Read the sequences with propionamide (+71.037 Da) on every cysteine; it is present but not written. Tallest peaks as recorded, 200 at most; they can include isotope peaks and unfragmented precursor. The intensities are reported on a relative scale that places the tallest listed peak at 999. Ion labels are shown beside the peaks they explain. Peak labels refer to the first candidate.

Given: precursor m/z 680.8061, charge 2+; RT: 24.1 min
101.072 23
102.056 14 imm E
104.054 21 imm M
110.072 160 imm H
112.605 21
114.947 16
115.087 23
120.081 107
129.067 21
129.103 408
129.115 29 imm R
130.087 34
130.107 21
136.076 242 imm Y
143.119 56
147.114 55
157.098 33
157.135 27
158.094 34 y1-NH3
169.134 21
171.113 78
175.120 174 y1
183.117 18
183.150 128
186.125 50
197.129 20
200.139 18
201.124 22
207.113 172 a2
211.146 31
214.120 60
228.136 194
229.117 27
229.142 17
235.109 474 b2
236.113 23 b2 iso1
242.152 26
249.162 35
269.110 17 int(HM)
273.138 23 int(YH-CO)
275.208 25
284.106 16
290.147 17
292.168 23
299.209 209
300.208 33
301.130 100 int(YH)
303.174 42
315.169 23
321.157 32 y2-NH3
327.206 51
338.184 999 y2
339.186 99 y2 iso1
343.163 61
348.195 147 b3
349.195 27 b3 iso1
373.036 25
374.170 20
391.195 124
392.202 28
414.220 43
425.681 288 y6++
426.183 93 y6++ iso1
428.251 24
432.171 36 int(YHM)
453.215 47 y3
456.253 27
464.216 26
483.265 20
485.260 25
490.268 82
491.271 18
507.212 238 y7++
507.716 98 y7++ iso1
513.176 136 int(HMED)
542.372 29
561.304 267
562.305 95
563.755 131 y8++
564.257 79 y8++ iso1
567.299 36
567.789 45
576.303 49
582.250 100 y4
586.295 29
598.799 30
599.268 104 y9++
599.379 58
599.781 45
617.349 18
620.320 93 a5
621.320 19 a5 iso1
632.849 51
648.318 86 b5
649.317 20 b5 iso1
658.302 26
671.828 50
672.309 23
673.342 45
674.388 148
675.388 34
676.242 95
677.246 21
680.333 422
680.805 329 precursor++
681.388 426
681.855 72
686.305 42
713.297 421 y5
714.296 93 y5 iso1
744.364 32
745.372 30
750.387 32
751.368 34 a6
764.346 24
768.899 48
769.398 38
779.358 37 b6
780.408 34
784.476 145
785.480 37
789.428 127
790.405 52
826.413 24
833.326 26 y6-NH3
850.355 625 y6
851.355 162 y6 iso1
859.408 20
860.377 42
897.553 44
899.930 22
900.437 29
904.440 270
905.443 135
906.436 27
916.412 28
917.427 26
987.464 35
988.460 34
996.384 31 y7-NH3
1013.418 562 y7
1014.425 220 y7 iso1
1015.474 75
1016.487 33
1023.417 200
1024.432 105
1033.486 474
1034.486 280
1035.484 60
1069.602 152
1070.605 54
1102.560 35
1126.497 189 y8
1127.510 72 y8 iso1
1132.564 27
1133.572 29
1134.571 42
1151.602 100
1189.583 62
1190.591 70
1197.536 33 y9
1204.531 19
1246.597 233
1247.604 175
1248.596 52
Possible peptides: {"YAIYHMEDYR": "99%"}
Mods: none | Chemical formula: C62H85N15O18S | Theoretical neutral mass: 1359.5918 Da | Cleavages seen: 9 of 9 | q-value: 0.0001 | Order not fixed by the main ion series: none
Probable co-eluting peptide: IGGVEDDIAVTDR [z=2] - 171.113 b2; 228.136 b3; 290.147 y2; 327.206 b4; 391.195 y3; 561.304 y5; 674.388 y6; 686.305 b7; 904.440 y8; 1033.486 y9; 1246.597 y12

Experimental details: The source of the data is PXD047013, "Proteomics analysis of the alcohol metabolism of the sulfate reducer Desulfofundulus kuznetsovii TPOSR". This sample is of Desulfofundulus sp. TPOSR origin. Experimental condition: strain: TPOSR (DSM 110707); genome: GCF_011393055.1; material: cells; treatment: lactate (20 mM) as electron donor; time: mid-exponential phase. Enzyme used for proteolysis: trypsin. Fragmentation was carried out by HCD, with Orbitrap Exploris 480 as the instrument.